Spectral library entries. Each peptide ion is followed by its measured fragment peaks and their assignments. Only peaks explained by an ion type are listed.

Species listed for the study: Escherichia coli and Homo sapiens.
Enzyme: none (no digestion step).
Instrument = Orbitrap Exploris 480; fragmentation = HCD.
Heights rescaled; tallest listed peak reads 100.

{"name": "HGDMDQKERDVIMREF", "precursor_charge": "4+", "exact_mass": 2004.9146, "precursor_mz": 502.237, "msms": [[110.071,100,"imm(H)"],[120.081,42,"imm(F)"],[195.088,21,"b2"],[310.115,33,"b3"],[404.840,14,"b10+++"],[441.155,16,"b4"],[451.226,11,"y3"],[497.979,15,"parent-NH3++++"],[498.229,14,"parent-NH3++++ 13C"],[556.183,91,"b5"],[582.270,69,"y4"],[597.802,50,"y9++"],[606.757,12,"b10++"],[623.625,12,"y15+++"],[661.849,52,"y10++"],[695.355,39,"y5"],[717.366,20,"y11-NH3++"],[725.879,14,"y11++"],[783.390,16,"y12++"],[794.424,14,"y6"]]}
Probability correct: 0.99

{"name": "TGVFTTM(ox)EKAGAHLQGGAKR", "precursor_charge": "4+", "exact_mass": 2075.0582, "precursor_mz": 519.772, "msms": [[110.071,15,"imm(H)"],[120.081,41,"imm(F)"],[131.082,23,"a2"],[159.077,64,"b2"],[175.120,24,"y1"],[221.128,16,"int. FT-CO"],[240.133,9,"b3-H2O"],[249.124,13,"int. FT"],[258.145,28,"b3"],[365.224,11,"y7++"],[488.296,30,"y5"],[490.595,10,"y14+++"],[497.781,9,"y10++"],[524.276,26,"y15+++"],[533.299,23,"y11++"],[557.959,55,"y16+++"],[597.348,15,"y12++"],[606.982,100,"y17+++"],[616.353,55,"y6"],[640.002,12,"y18+++"],[659.012,15,"y19+++"],[659.346,20,"y19+++ 13C"],[661.871,22,"y13++"],[703.387,12,"y14-CH4SO++"],[729.437,32,"y7"],[735.384,17,"y14++"],[753.912,19,"y15-CH4SO++"],[785.907,28,"y15++"],[804.438,12,"y16-CH4SO++"],[836.434,18,"y16++"]]}
Probability correct: 0.99

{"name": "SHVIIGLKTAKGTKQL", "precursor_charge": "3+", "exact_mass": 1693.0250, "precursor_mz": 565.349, "msms": [[110.071,24,"imm(H)"],[197.105,13,"a2"],[225.098,100,"b2"],[242.152,14,"y2-H2O"],[243.133,14,"y2-NH3"],[324.167,46,"b3"],[437.252,15,"b4"],[550.345,9,"b5"],[572.858,10,"y11++"],[607.359,14,"b6"],[629.403,14,"y12++"],[674.420,10,"y6"],[685.943,20,"y13++"],[720.447,7,"b7"],[735.480,31,"y14++"],[745.470,8,"y7"],[846.506,16,"y8"],[1144.710,8,"y11"]]}
Probability correct: 0.99